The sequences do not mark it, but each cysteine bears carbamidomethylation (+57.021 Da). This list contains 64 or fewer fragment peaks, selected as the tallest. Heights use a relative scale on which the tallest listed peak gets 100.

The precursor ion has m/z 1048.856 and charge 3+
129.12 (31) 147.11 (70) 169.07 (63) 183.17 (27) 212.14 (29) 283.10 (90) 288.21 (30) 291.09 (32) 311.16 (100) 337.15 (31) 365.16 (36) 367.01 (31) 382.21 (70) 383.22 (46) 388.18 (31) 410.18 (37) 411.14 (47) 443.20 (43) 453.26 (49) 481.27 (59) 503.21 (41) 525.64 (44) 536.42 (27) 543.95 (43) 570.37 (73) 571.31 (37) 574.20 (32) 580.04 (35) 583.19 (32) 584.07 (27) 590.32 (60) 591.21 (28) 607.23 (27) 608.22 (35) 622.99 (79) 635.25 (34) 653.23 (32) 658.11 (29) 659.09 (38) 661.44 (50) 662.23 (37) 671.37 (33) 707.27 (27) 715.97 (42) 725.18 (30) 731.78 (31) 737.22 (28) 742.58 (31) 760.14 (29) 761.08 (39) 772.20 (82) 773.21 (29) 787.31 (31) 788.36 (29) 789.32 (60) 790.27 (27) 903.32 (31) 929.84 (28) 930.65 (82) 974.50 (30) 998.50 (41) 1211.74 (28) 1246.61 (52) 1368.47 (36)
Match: GGPVVATAASTAGGTSPVSSSSAASSPSSGRAPGAAK as its M+1 isotope
Match confidence: 40%
Assignments: 129.12 = y1-H2O, 147.11 = y1, 212.14 = b3, 311.16 = b4, 410.18 = b5, 443.20 = y5, 481.27 = b6, 658.11 = y15^2+, 929.84 = y21^2+, 998.50 = y11

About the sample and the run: The analysed material came from Mus musculus. Enzyme used for proteolysis: trypsin. The measurements used Orbitrap Fusion Lumos as the mass spectrometer and HCD for fragmentation. Fragments were measured at unit resolution, so match them within 0.5 m/z.